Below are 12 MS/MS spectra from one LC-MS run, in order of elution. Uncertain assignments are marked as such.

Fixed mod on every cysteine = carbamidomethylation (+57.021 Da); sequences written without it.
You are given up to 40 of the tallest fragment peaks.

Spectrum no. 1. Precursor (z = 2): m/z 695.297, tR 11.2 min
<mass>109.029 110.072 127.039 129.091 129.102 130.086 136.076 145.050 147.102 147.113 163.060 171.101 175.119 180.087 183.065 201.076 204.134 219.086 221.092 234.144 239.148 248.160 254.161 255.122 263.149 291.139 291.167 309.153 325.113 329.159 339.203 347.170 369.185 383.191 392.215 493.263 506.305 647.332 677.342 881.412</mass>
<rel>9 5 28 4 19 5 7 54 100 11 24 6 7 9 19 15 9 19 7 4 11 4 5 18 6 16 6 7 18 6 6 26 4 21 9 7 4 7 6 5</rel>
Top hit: MTEM(+15.99)FSQQNEK selected as M+1 (about even) / M(+15.99)TEMFSQQNEK selected as M+1 (less likely)
Measured neutral mass: 1388.579 Da (M+1 peak)
Labelled peaks (best match):
  129.102 y1-H2O
  130.086 y1-NH3
  147.113 y1

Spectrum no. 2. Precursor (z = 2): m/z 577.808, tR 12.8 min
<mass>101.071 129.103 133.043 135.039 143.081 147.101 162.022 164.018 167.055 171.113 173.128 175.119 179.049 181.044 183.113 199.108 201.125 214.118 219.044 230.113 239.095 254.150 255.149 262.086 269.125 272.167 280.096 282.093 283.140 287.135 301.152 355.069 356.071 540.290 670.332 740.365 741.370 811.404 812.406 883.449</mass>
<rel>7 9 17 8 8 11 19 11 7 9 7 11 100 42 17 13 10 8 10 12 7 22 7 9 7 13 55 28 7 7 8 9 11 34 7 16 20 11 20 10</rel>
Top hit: LSAAAAEPGNPR selected as M+1 (highly likely)
PTMs: none | Chemical formula: C48H80N16O17 | Calculated monoisotopic mass: 1152.5887 Da | Explained intensity: 34% | Bonds covered: 6 of 11 | Measured neutral mass: 1153.601 Da (M+1 peak)
Labelled peaks:
  173.128 a2
  175.119 y1
  183.113 b2-H2O
  201.125 b2
  214.118 internal AAA
  230.113 internal SAA
  254.150 b3-H2O
  255.149 y2-NH3
  269.125 internal PGN
  272.167 y2
  301.152 internal SAAA
  540.290 y5
  740.365 y7
  741.370 y7 13C
  811.404 y8
  812.406 y8 13C

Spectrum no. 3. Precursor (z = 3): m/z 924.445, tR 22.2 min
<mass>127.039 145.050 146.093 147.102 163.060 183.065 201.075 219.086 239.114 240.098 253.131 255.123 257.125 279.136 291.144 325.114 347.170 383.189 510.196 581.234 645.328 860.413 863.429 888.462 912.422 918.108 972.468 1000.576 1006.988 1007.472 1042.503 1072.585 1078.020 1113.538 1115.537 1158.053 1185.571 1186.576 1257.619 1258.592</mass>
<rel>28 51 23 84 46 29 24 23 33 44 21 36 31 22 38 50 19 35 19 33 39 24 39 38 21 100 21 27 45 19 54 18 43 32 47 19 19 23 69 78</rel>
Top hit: QQSGGSAAAATDRPQASAPSASGAPSGAASR selected as M+1 (highly likely)
PTMs: none | Chemical formula: C109H180N40O45 | Calculated monoisotopic mass: 2769.3026 Da | Explained intensity: 40% | Bonds covered: 11 of 30 | Measured neutral mass: 2770.313 Da (M+1 peak)
Labelled peaks:
  239.114 b2-H2O
  240.098 b2-NH3
  257.125 b2
  645.328 y7
  860.413 y10
  863.429 y19 2+
  912.422 b11-H2O
  918.108 prec-H2O 3+
  1006.988 y22 2+
  1042.503 y23 2+
  1078.020 y24 2+
  1113.538 y25 2+
  1115.537 y13
  1185.571 y27 2+
  1186.576 y14

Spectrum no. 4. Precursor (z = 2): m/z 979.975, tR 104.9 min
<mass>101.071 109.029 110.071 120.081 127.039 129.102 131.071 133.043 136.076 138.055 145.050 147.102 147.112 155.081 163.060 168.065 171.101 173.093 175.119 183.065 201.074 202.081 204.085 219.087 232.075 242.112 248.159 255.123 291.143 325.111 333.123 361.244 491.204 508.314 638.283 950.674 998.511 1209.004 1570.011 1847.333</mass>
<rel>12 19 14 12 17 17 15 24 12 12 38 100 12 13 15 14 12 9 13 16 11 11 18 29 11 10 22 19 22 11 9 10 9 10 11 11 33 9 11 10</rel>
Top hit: TACANSNLQPTEYFITK selected as M+1 (highly likely)
PTMs: only the fixed ones | Chemical formula: C85H132N22O29S | Calculated monoisotopic mass: 1956.9251 Da | Explained intensity: 30% | Bonds covered: 7 of 16 | Measured neutral mass: 1957.935 Da (M+1 peak)
Labelled peaks:
  101.071 Imm-Q
  120.081 Imm-F
  129.102 y1-H2O
  133.043 Imm-C(cam)
  136.076 Imm-Y
  147.112 y1
  155.081 b2-H2O
  173.093 b2
  248.159 y2
  333.123 b3
  361.244 y3
  508.314 y4
  638.283 internal PTEYF
  998.511 y8

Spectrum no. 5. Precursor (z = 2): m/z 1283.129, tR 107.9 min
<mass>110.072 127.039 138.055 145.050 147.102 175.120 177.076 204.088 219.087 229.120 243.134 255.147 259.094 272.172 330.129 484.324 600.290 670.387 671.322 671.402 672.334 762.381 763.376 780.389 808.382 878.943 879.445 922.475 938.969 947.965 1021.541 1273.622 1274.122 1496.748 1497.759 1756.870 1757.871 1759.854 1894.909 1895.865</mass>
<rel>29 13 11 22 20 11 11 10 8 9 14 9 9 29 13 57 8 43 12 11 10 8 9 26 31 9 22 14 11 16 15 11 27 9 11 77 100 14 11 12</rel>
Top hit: ELVEEAHPYCTTIVHDADLVPR selected as M+1 (almost certain)
PTMs: only the fixed ones | Chemical formula: C112H174N30O37S | Calculated monoisotopic mass: 2563.2377 Da | Explained intensity: 75% | Bonds covered: 11 of 21 | Measured neutral mass: 2564.243 Da (M+1 peak)
Labelled peaks:
  110.072 Imm-H
  175.120 y1
  229.120 internal VE
  243.134 b2
  255.147 y2-NH3
  259.094 internal EE
  272.172 y2
  330.129 internal EEA
  484.324 y4
  600.290 b5
  670.387 y6
  671.322 b6
  780.389 a7
  808.382 b7
  878.943 y15 2+
  879.445 y15 2+ 13C
  922.475 y8
  1021.541 y9
  1273.622 prec-H2O 2+
  1274.122 prec-NH3 2+
  1496.748 y13
  1497.759 y13 13C
  1756.870 y15
  1757.871 y15 13C

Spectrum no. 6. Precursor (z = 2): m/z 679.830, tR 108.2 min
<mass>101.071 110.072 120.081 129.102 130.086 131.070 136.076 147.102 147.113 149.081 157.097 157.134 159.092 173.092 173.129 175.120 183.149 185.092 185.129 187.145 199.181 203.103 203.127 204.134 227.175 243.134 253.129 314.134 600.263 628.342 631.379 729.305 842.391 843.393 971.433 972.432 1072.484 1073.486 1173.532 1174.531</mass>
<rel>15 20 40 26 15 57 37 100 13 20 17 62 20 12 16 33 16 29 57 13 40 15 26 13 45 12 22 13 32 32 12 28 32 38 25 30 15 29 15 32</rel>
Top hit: LATTELEYMMR selected as M+1 (almost certain)
PTMs: none | Chemical formula: C58H96N14O19S2 | Calculated monoisotopic mass: 1356.6418 Da | Explained intensity: 41% | Bonds covered: 7 of 10 | Measured neutral mass: 1357.645 Da (M+1 peak)
Labelled peaks:
  136.076 Imm-Y
  157.134 a2
  175.120 y1
  185.129 b2
  600.263 y4
  729.305 y5
  842.391 y6
  843.393 y6 13C
  971.433 y7
  972.432 y7 13C
  1072.484 y8
  1073.486 y8 13C
  1173.532 y9
  1174.531 y9 13C

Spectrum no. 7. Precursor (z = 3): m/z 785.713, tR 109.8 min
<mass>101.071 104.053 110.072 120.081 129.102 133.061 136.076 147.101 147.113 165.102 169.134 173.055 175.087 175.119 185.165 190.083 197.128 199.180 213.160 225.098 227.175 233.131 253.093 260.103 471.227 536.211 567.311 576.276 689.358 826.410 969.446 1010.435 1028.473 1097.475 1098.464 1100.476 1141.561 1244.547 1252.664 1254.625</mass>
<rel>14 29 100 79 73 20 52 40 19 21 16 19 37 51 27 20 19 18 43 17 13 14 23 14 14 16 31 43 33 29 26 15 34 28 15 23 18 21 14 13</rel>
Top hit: FQDHVDNLMLLSDHLASNER selected as M+1 (highly likely)
PTMs: none | Chemical formula: C100H156N30O34S | Calculated monoisotopic mass: 2353.1121 Da | Explained intensity: 50% | Bonds covered: 9 of 19 | Measured neutral mass: 2354.117 Da (M+1 peak)
Labelled peaks:
  101.071 Imm-Q
  104.053 Imm-M
  110.072 Imm-H
  120.081 Imm-F
  175.119 y1
  199.180 internal LL-CO
  225.098 internal DH-CO
  227.175 internal LL
  253.093 internal DH
  471.227 y8 2+
  576.276 y5
  689.358 y6
  826.410 y7
  969.446 b8
  1028.473 y9
  1100.476 b9
  1141.561 y10
  1254.625 y11

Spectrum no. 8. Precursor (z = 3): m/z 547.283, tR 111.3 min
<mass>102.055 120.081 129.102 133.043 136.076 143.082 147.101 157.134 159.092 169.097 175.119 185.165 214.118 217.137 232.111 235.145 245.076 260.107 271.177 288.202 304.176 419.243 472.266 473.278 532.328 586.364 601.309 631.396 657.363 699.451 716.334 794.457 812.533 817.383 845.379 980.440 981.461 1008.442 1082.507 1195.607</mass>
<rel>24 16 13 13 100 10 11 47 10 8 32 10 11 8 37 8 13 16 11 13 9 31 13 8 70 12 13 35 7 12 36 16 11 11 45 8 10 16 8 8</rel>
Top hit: RFPAEDEYVLMLR selected as M+1 (almost certain)
PTMs: none | Chemical formula: C74H115N19O21S | Calculated monoisotopic mass: 1637.8236 Da | Explained intensity: 66% | Bonds covered: 10 of 12 | Measured neutral mass: 1638.827 Da (M+1 peak)
Labelled peaks:
  102.055 Imm-E
  120.081 Imm-F
  136.076 Imm-Y
  169.097 internal PA
  175.119 y1
  245.076 internal ED
  271.177 y2-NH3
  288.202 y2
  304.176 b2
  419.243 y3
  472.266 b4
  532.328 y4
  601.309 b5
  631.396 y5
  716.334 b6
  794.457 y6
  817.383 a7
  845.379 b7
  980.440 a8
  1008.442 b8

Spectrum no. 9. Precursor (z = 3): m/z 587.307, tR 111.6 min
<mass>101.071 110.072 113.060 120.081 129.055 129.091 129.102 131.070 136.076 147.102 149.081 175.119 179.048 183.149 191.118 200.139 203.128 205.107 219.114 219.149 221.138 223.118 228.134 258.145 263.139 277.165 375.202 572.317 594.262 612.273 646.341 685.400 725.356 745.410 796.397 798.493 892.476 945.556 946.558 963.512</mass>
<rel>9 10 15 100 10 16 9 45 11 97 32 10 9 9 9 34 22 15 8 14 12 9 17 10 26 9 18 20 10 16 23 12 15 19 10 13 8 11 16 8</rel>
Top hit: ASHTSQLAAFVEELQK selected as M+1 (highly likely)
PTMs: none | Chemical formula: C77H123N21O26 | Calculated monoisotopic mass: 1757.8948 Da | Explained intensity: 32% | Bonds covered: 6 of 15 | Measured neutral mass: 1758.899 Da (M+1 peak)
Labelled peaks:
  101.071 Imm-Q
  110.072 Imm-H
  120.081 Imm-F
  129.102 y1-H2O
  258.145 y2-NH3
  594.262 b6-H2O
  612.273 b6
  646.341 y5
  725.356 b7
  745.410 y6
  796.397 b8
  892.476 y7
  963.512 y8

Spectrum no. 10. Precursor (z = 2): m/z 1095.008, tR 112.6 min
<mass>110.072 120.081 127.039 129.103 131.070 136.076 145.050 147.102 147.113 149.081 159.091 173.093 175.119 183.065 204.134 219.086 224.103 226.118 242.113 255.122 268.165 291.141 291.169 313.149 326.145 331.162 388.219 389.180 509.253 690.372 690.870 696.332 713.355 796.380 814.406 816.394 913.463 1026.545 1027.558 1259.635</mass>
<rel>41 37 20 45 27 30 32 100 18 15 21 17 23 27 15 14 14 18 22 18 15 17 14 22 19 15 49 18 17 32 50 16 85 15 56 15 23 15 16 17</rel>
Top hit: GTTAYCFETMLVTPNNPGSK selected as M+1 (highly likely)
PTMs: only the fixed ones | Chemical formula: C94H146N24O32S2 | Calculated monoisotopic mass: 2186.9976 Da | Explained intensity: 43% | Bonds covered: 8 of 19 | Measured neutral mass: 2188.001 Da (M+1 peak)
Labelled peaks:
  120.081 Imm-F
  129.103 y1-H2O
  136.076 Imm-Y
  147.113 y1
  242.113 b3-H2O
  291.169 y3
  313.149 b4-H2O
  326.145 internal PNN
  331.162 b4
  388.219 y4
  696.332 y7-NH3
  713.355 y7
  814.406 y8
  913.463 y9
  1026.545 y10

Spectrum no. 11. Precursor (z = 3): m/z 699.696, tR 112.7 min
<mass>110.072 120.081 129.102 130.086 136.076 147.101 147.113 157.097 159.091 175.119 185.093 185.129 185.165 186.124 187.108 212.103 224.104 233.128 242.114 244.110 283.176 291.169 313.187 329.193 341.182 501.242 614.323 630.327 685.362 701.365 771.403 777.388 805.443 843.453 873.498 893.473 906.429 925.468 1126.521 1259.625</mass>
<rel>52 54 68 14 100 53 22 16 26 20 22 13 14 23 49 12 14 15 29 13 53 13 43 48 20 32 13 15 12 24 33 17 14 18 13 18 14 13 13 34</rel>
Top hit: DVPSGVPGKPTWDDLANSLK selected as M+1 (about even) / YSHIIVDEGHRLKNAGCK (less likely)
Measured neutral mass: 2096.066 Da (M+1 peak)
Labelled peaks (best match):
  129.102 y1-H2O
  130.086 y1-NH3
  147.113 y1
  159.091 Imm-W
  187.108 a2
  630.327 y11 2+
  685.362 y12-H2O 2+
  771.403 y14 2+
  1259.625 y11

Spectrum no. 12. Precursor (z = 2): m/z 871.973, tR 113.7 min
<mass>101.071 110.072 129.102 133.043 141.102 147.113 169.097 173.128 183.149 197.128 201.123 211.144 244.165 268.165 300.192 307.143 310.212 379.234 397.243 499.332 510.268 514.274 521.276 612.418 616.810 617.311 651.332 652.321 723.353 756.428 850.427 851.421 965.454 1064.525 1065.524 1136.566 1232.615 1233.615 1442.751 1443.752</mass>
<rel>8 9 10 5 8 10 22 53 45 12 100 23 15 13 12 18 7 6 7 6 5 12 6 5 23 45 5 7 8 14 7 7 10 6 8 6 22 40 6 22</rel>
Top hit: TVVPLPAVNQAMTICK selected as M+1 (almost certain)
PTMs: only the fixed ones | Chemical formula: C76H132N20O22S2 | Calculated monoisotopic mass: 1740.9266 Da | Explained intensity: 87% | Bonds covered: 11 of 15 | Measured neutral mass: 1741.931 Da (M+1 peak)
Labelled peaks:
  101.071 Imm-Q
  129.102 y1-H2O
  133.043 Imm-C(cam)
  141.102 internal PA-CO
  147.113 y1
  169.097 internal PA
  173.128 a2
  183.149 internal PL-CO
  197.128 internal VP
  201.123 b2
  211.144 internal PL
  268.165 internal PAV
  300.192 b3
  307.143 y2
  310.212 internal VPL
  379.234 b4-H2O
  397.243 b4
  510.268 internal PAVNQ
  521.276 y4
  616.810 y11 2+
  617.311 y11 2+ 13C
  652.321 y5
  723.353 y6
  965.454 y8
  1064.525 y9
  1065.524 y9 13C
  1232.615 y11
  1233.615 y11 13C
  1442.751 y13
  1443.752 y13 13C

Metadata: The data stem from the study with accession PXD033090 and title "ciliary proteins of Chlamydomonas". The sample analysed here came from Chlamydomonas reinhardtii. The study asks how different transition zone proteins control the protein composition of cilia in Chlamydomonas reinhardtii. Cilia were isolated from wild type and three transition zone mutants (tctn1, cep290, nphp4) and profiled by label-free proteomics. Sample conditions: strain: 21gr (CC-1690, mt+); genotype: wild type; material: cilia. Proteins were subjected to digestion with trypsin. MS2 spectra: HCD, acquired on Q Exactive HF.